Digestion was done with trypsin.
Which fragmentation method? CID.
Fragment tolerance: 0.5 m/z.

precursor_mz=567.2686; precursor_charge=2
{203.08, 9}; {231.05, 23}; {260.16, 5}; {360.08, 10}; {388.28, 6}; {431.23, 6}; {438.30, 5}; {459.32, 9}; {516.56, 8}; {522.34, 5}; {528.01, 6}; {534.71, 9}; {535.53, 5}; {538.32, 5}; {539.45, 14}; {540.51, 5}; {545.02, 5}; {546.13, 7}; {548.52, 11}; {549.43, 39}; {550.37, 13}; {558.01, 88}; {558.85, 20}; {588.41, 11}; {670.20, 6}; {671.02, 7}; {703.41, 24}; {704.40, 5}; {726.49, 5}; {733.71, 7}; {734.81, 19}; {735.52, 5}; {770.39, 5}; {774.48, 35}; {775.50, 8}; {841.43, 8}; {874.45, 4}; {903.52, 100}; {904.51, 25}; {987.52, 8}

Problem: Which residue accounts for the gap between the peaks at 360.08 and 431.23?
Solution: Subtraction gives 71.15, which matches the residue mass of alanine (A) (71.04).

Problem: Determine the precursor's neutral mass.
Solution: First m/z − 1.00728, then × 2: 1132.523 Da.

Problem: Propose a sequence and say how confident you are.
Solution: TEEADEAQIK
Posterior probability: 99%

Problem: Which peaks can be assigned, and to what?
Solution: 203.08: a2, 231.05: b2, 260.16: y2, 360.08: b3, 388.28: y3, 431.23: b4, 459.32: y4, 546.13: b5, 558.01: precursor-H2O++, 588.41: y5, 703.41: y6, 704.40: y6 M+1, 774.48: y7, 775.50: y7 M+1, 874.45: b8, 903.52: y8, 904.51: y8 M+1, 987.52: b9

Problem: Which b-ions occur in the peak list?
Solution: b2, b3, b4, b5, b8 and b9.